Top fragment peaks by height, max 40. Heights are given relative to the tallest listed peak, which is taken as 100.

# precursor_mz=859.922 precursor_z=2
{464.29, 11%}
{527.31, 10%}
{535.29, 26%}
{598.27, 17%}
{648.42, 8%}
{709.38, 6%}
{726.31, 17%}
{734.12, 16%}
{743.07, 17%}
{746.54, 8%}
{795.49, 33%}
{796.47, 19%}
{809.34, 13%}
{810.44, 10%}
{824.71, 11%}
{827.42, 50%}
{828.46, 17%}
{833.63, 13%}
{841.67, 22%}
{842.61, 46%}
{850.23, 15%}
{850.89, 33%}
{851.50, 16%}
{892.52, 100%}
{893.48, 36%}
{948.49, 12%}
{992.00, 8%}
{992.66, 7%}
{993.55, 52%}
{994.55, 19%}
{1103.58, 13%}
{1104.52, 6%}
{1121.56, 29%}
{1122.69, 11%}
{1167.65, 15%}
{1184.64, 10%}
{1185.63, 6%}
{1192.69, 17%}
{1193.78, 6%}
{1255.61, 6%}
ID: AYYEAQTPFIATTSR
Confidence: confident
Modifications: none
Molecular formula: C78H115N19O25
Calculated monoisotopic mass: 1717.8312 Da
Matched intensity: 77%
Backbone bonds with an ion: 10 of 14
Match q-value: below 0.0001
Precursor neutral mass: 1717.829 Da
Order not fixed by the main ion series: Y3-E4, T12-R15
What each peak is:
892.52 → y8+
993.55 → y9+
827.42 → b7+
893.48 → y8+ M+1
795.49 → y7+
850.89 → precursor-H2O++
1121.56 → y10+
535.29 → y5+
994.55 → y9+ M+1
796.47 → y7+ M+1
828.46 → b7+ M+1
598.27 → b5+
1192.69 → y11+
743.07 → y13++
726.31 → b6+
1167.65 → b10-NH3+
809.34 → b7-H2O+
1103.58 → y10-H2O+
1122.69 → y10+ M+1
464.29 → y4+
824.71 → y14++
527.31 → b4+
1184.64 → b10+
648.42 → y6+
1255.61 → b11+
1193.78 → y11+ M+1
709.38 → b6-NH3+
1185.63 → b10+ M+1

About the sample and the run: The sample comes from Magallana gigas. Sample details: material: gill mitochondria; extract: phosphoprotein-enriched mitochondrial proteins. Digestion of the proteins employed trypsin. Acquired with CID fragmentation. The fragment scans are low resolution (about ±0.5 m/z).